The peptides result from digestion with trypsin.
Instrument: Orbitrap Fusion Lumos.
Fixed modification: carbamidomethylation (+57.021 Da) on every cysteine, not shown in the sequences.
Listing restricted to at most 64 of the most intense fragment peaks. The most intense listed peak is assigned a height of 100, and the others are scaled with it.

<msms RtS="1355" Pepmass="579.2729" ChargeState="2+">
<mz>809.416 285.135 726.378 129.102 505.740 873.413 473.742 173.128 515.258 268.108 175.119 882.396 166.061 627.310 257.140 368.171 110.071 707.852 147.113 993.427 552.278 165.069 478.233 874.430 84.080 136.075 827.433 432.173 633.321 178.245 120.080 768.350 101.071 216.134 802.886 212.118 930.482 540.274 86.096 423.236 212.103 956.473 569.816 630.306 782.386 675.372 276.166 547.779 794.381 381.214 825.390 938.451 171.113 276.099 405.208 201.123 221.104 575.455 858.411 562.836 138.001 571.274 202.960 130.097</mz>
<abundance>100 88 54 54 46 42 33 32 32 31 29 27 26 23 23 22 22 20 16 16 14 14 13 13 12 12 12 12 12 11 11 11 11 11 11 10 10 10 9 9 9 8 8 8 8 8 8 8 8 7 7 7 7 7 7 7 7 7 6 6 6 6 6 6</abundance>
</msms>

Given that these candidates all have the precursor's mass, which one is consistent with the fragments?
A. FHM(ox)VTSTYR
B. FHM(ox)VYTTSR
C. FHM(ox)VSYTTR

C = FHM(ox)VSYTTR. Matched b and y fragment ions: 7 for A, 7 for B and 9 for C.

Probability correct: 99%
Peak annotations: 110.071 -> immonium H; 120.080 -> immonium F; 136.075 -> immonium Y; 175.119 -> y1+; 257.140 -> a2+; 276.166 -> y2+; 285.135 -> b2+; 368.171 -> b3-CH4SO+; 432.173 -> b3+; 473.742 -> y8-CH4SO++; 505.740 -> y8++; 540.274 -> y4+; 627.310 -> y5+; 726.378 -> y6+; 809.416 -> y7-CH4SO+; 873.413 -> y7+
Apparently also in the isolation window: M(ox)QNTDEFTR (2+), giving 276.099 -> b2+; 423.236 -> y3+; 552.278 -> y4+; 768.350 -> y6+; 882.396 -> y7+